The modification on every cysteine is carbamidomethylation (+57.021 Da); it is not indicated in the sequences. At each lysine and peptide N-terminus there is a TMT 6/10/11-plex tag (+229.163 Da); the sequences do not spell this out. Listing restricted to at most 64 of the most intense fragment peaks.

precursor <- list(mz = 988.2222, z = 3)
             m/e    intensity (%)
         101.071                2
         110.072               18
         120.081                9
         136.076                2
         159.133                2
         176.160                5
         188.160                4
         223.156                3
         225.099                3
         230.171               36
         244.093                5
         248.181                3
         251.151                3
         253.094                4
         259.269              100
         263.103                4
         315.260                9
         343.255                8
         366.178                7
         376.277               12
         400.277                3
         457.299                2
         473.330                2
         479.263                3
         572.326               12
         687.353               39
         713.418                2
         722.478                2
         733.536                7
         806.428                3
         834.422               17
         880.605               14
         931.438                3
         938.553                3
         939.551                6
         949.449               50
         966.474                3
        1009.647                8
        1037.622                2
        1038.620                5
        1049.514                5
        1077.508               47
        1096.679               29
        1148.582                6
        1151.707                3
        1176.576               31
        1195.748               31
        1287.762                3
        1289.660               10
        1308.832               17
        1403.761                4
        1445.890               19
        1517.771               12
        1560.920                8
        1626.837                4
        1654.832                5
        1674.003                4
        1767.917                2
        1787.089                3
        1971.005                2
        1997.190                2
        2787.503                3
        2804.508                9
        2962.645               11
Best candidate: LGGDDFDQVIIDHLVSEFKK
Confidence: 0.99
Elemental formula: C127[13C]12H219N28[15N]3O39
Calculated mass: 2961.6420 Da
Bond coverage: 19 of 19
Protein: Chaperone protein DnaK (dnaK, P17820)
Protein positions: 197-216
Interpreted peaks: 101.07 imm. Q | 110.07 imm. H | 120.08 imm. F | 223.16 int(HL-CO) | 225.10 int(DH-CO) | 230.17 intact tag | 244.09 int(DQ) | 251.15 int(HL) | 253.09 int(DH) | 263.10 int(DF) | 315.26 a1 | 343.26 b1 | 366.18 int(IDH) | 376.28 y1 | 400.28 b2 | 457.30 b3 | 479.26 int(IIDH) | 572.33 b4 | 687.35 b5 | 733.54 y2 | 806.43 a6 | 834.42 b6 | 880.61 y3 | 931.44 b7-H2O | 949.45 b7 | 1009.65 y4 | 1049.51 a8 | 1077.51 b8 | 1096.68 y5 | 1148.58 a9 | 1176.58 b9 | 1195.75 y6 | 1289.66 b10 | 1308.83 y7 | 1445.89 y8 | 1517.77 b12 | 1560.92 y9 | 1626.84 a13 | 1654.83 b13 | 1674.00 y10 | 1767.92 b14 | 1787.09 y11 | 1997.19 y13-NH3 | 2962.65 parent

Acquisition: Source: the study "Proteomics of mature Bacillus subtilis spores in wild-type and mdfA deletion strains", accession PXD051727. Taxon: Bacillus subtilis PY79. The sample: strain: PY79; material: mature spores; extract: high pH reversed-phase peptide fraction; fraction: 5. Digestion: trypsin. Acquisition instrument: Orbitrap Fusion.